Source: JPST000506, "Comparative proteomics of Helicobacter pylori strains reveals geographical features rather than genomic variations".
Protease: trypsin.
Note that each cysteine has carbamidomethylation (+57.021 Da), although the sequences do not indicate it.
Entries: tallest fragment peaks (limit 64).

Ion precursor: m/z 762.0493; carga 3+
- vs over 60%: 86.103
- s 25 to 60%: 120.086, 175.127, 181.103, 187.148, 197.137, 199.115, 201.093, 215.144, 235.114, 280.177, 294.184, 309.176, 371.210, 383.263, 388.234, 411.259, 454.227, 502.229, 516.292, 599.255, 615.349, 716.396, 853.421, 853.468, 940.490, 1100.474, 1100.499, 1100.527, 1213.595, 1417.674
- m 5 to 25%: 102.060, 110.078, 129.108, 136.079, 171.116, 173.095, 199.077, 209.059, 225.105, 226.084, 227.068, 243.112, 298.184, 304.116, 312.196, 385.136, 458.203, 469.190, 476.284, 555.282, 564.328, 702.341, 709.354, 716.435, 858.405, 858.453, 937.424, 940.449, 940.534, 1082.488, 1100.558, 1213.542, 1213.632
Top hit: VPTIVNQDGFLCSHTVQNVR
Reliability: near certain
Other candidates: none found
Mods: only the fixed ones; Molecular formula: C98H158N30O31S; Precursor mass error: -7.4 ppm; Matched intensity: 31%; Backbone bonds with an ion: 11 of 19; Neutral mass: 2283.126 Da; Order not fixed by the main ion series: V1-T3, V5-D8, G9-F10, N18-R20
Labelled peaks:
940.49	y8
615.35	y5
716.40	y6
853.47	y7
1417.67	y12
1100.53	y9
383.26	a4
388.23	y3
1213.60	y10
411.26	b4
516.29	y4
371.21	y3-NH3
294.18	int(PTI-H2O)
312.20	int(PTI)
937.42	y16++
709.35	y12++
298.18	b3
940.45	b17-NH3++
1082.49	y9-H2O